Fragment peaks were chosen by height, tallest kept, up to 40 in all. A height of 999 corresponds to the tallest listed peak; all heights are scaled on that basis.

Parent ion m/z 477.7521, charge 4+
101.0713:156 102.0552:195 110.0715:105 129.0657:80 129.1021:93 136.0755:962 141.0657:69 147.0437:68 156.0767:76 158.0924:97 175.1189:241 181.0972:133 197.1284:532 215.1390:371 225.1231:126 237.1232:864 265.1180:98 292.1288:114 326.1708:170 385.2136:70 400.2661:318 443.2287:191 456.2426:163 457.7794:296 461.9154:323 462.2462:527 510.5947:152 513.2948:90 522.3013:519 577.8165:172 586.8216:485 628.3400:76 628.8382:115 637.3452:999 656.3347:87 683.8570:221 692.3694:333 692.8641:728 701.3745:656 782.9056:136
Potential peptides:
#1 ELTYQTEEDRKNILR	50%
#2 ELTYQTEEDRKNLLR	50%
Precursor neutral mass: 1906.979 Da
Assigned peaks (first sequence): 101.0713 -> Q immonium, 102.0552 -> a1, 136.0755 -> Y immonium, 158.0924 -> y1-17, 175.1189 -> y1, 215.1390 -> a2, 225.1231 -> b2-18, 237.1232 -> TY-28 internal, 265.1180 -> TY internal, 292.1288 -> YQ internal, 326.1708 -> b3-18, 400.2661 -> y6(2+), 457.7794 -> y7(2+), 513.2948 -> y8-18(2+), 522.3013 -> y8(2+), 577.8165 -> y9-18(2+), 586.8216 -> y9(2+), 628.3400 -> y10-18(2+), 628.8382 -> y10-17(2+), 637.3452 -> y10(2+), 692.3694 -> y11-18(2+), 692.8641 -> y11-17(2+), 701.3745 -> y11(2+), 782.9056 -> y12(2+)

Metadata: The sample under study is from Homo sapiens. Experimental condition: material: right atrium biopsy; clinical group: mitral valve regurgitation; fraction: 6. Digest: trypsin. MS instrument: Q Exactive | fragmentation: HCD.